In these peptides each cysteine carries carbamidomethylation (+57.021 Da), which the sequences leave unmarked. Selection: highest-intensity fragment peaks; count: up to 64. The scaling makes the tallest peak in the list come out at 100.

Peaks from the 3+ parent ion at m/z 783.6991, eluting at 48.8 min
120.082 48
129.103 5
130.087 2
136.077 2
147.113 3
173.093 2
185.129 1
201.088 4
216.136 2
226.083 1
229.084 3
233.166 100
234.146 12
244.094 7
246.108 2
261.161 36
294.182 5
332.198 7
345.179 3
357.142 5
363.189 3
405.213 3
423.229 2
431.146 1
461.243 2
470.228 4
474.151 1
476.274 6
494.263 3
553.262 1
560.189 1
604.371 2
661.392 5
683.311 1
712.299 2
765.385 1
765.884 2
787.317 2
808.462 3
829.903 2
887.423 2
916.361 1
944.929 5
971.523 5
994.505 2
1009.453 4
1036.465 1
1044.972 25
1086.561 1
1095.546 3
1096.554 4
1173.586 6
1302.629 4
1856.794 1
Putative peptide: FIAEDDENLESDYFGKLESK
Estimated probability: 99%
Modified residues: none
Formula: C104H153N23O39
Precursor error: +2.5 ppm
Share of listed intensity explained: 88%
Bond coverage: 17 of 19
Observed mass: 2348.075 Da
Order taken from the database: F1-I2, N8-L9
Fragment ions: 233.17 a2; 120.08 imm F; 261.16 b2; 1044.97 y18++; 234.15 y2; 244.09 internal EN; 332.20 b3; 476.27 y4; 1173.59 y10; 129.10 y1-H2O; 971.52 y8; 661.39 y6; 944.93 y16++; 1302.63 y11; 1009.45 y17++; 201.09 internal AE; 363.19 y3; 808.46 y7; 345.18 y3-H2O; 147.11 y1; 136.08 imm Y; 130.09 y1-NH3; 216.14 y2-H2O; 887.42 y15++; 173.09 y3-H2O++; 765.88 y13++ 13C; 461.24 b4; 604.37 y5; 829.90 y14++; 474.15 internal DDEN; 226.08 internal EN-H2O; 1086.56 y9; 431.15 internal AEDD; 1856.79 b16-NH3; 185.13 internal IA; 765.39 y13++; 1036.47 y18-NH3++

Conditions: Sample organism: Homo sapiens. Frag. method: HCD.